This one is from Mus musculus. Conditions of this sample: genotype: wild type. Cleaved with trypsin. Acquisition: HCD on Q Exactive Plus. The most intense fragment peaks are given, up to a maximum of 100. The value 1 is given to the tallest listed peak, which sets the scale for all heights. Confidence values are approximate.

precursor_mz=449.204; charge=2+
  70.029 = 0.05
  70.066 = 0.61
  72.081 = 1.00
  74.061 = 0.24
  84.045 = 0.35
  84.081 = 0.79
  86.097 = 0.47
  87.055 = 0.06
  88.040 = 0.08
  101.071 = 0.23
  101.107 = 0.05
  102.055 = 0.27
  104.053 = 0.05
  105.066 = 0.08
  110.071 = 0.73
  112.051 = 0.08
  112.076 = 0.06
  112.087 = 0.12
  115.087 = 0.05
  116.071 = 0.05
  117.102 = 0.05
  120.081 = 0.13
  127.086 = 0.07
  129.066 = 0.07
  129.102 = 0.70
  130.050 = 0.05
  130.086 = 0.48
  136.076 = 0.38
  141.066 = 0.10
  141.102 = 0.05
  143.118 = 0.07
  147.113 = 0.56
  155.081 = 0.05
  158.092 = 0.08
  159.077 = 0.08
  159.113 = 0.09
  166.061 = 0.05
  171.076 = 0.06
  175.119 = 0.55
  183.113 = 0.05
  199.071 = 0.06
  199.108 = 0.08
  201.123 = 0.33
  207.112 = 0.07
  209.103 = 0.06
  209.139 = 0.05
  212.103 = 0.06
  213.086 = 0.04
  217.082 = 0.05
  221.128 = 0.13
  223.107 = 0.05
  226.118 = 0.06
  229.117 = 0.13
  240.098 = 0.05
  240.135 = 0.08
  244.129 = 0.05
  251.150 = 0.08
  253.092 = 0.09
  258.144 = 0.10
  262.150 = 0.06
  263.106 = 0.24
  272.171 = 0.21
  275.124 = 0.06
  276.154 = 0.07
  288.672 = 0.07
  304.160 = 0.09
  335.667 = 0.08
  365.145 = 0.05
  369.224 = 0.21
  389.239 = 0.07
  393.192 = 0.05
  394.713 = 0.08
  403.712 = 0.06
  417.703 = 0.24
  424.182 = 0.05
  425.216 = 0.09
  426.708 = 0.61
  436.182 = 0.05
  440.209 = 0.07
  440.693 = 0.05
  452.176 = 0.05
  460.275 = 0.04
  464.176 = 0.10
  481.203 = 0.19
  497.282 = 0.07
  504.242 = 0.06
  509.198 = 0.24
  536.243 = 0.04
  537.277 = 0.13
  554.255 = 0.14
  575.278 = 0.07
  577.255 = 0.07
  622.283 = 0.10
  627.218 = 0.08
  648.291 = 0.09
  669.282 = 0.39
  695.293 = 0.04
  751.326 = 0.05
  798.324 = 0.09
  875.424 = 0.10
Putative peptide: VQ(+0.98)DEYSR
Match confidence: fairly confident, 90%
Elemental formula: C37H56N10O16
Monoisotopic mass: 896.3876 Da
Share of listed intensity explained: 27%
Protein: Synaptic vesicle glycoprotein 2A (Sv2a, Q9JIS5)
Location: 37-43
Neutral mass: 896.393 Da
Fragment assignments: 72.081 -> Imm-V, 84.045 -> Imm-E-H2O, 88.040 -> Imm-D, 102.055 -> Imm-E, 112.087 -> Imm-R-NH3, 136.076 -> Imm-Y, 158.092 -> y1-NH3+, 175.119 -> y1+, 201.123 -> a2+, 229.117 -> b2+, 262.150 -> y2+, 425.216 -> y3+, 536.243 -> y4-H2O+, 554.255 -> y4+, 669.282 -> y5+, 798.324 -> y6+